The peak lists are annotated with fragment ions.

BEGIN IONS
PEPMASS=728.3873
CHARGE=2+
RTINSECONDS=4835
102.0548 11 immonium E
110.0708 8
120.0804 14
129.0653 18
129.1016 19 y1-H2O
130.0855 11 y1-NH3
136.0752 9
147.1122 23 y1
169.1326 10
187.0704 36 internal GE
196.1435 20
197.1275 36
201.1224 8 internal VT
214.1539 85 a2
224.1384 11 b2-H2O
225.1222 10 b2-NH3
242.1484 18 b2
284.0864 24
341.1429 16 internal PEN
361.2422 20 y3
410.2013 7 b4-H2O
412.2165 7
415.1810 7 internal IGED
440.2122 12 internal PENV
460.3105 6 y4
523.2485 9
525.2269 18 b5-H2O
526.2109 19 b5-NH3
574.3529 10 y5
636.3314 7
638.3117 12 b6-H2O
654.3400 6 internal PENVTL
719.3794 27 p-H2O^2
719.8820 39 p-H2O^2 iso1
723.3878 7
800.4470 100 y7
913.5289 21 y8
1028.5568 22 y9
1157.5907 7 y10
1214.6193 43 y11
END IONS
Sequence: QIGEDLPENVTLK
Confidence: near certain
Mods: none | Calculated mass: 1454.7617 Da | Intensity explained: 79% | Backbone bonds with an ion: 9 of 12 | Residues the ladder does not order: Q1-I2, P7-E8, T11-L12

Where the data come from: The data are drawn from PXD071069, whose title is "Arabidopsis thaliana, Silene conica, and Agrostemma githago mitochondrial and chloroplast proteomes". Conditions of this sample: organism: Arabidopsis thaliana; strain: Col-0; material: purified chloroplasts from rosette leaves; time: about 9 weeks after sowing; medium: potting mix, short day (10 h light); extract: PreOmics iST lysis, S-trap tryptic digest. The protein sample was treated with trypsin for digestion. The measurements used Q Exactive HF as the mass spectrometer and HCD for fragmentation.